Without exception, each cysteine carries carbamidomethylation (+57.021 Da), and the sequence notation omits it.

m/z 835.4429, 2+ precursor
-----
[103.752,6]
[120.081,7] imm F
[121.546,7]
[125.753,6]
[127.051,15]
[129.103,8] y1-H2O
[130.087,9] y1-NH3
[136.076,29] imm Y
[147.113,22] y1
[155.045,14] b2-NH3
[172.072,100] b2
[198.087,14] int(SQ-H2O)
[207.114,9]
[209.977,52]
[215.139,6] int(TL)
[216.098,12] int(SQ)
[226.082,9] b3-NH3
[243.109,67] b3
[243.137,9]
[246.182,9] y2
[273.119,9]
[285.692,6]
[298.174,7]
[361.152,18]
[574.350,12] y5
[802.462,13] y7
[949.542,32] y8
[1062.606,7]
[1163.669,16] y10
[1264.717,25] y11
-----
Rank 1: GNAYTTLFLDSQLVK, probability 99%
Chemical formula: C76H120N18O24
Calculated monoisotopic mass: 1668.8723 Da
Matched intensity: 73%
Bond coverage: 9 of 14
Source protein: Nitrous-oxide reductase (nosZ, Q59105)
Organism: Cupriavidus necator
Observed mass: 1668.871 Da

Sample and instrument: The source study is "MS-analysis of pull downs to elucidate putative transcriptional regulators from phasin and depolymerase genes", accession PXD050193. The sample under study is from Cupriavidus necator H16. Sample conditions: strain: Re2058/pCB113 (derived from H16); material: promoter pull-down eluate from crude protein extract; medium: mineral salts medium with canola oil and urea; treatment: promoter DNA pull-down. Peptides were produced with trypsin as the protease. The peptides were measured on Q Exactive HF. Peaks come from MaxQuant's processed lists, in which most multiply charged fragments are given as 1+.